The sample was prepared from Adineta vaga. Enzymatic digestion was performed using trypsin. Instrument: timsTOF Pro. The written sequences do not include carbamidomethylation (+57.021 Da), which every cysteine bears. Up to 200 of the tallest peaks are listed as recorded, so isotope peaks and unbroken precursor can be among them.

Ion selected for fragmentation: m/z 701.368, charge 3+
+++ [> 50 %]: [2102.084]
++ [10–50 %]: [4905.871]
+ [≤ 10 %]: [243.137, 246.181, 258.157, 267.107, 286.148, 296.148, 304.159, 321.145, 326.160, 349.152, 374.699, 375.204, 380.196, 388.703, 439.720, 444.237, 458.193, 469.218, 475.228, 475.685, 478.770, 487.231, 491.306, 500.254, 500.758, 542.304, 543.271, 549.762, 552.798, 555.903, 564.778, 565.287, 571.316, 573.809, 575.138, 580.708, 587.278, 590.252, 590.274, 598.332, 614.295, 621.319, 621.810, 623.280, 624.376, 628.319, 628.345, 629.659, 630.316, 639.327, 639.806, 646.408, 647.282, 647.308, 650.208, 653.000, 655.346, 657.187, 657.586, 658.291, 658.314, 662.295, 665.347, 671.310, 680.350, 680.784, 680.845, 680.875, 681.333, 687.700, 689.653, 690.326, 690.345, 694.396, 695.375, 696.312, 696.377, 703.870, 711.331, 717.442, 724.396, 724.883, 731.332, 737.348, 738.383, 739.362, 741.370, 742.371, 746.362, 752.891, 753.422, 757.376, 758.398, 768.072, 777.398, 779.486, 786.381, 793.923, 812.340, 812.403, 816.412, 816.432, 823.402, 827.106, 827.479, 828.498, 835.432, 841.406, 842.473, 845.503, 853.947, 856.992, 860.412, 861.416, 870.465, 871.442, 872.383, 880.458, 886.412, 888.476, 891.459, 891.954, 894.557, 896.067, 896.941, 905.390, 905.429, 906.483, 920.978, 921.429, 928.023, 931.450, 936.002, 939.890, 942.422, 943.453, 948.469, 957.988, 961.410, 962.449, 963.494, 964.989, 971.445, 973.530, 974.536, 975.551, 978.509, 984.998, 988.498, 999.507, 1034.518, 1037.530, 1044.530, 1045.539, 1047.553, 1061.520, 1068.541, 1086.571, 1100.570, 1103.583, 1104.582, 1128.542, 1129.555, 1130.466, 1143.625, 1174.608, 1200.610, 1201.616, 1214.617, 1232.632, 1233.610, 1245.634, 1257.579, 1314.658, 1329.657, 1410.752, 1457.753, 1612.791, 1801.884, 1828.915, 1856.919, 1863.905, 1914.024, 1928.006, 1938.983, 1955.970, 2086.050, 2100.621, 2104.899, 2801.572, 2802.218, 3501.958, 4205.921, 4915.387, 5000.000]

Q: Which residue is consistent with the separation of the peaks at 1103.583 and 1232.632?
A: The gap comes to 129.049. The residue that fits is glutamate (E), residue mass 129.043.

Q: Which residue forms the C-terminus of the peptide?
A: Lysine [K].

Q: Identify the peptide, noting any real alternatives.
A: WREWVLEEQEARPFVK, probability 98%

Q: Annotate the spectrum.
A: 2102.08 -> parent; 1955.97 -> b15; 757.38 -> b5; 870.47 -> b6; 1856.92 -> b14; 1828.92 -> a14; 658.31 -> b4; 1612.79 -> b12; 999.51 -> b7; 717.44 -> y6; 974.54 -> y8; 1232.63 -> y10; 326.16 -> b2-NH3; 842.47 -> a6; 646.41 -> y5; 1938.98 -> b15-NH3; 1104.58 -> y9 isotope; 1103.58 -> y9; 321.15 -> b4-NH3++; 630.32 -> a4; 1086.57 -> y9-NH3; 564.78 -> b8++; 978.51 -> b15++; 739.36 -> b5-H2O; 500.25 -> b7++; 880.46 -> y14++; 1214.62 -> y10-H2O; 871.44 -> y14-H2O++; 1128.54 -> b8; 1129.56 -> b8 isotope; 695.38 -> parent-H2O+++; 500.76 -> b7++ isotope; 246.18 -> y2; 444.24 -> a3; 478.77 -> y8-H2O++

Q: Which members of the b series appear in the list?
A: b4, b5, b6, b7, b8, b12, b14 and b15.

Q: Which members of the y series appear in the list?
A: y2, y5, y6, y8, y9, y10 and y14.

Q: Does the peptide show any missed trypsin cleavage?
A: The count is 1, after R2.

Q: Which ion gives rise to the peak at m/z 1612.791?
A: m/z 1612.791 is labelled b12, which refers to the first 12 residues (WREWVLEEQEAR), charge 1+.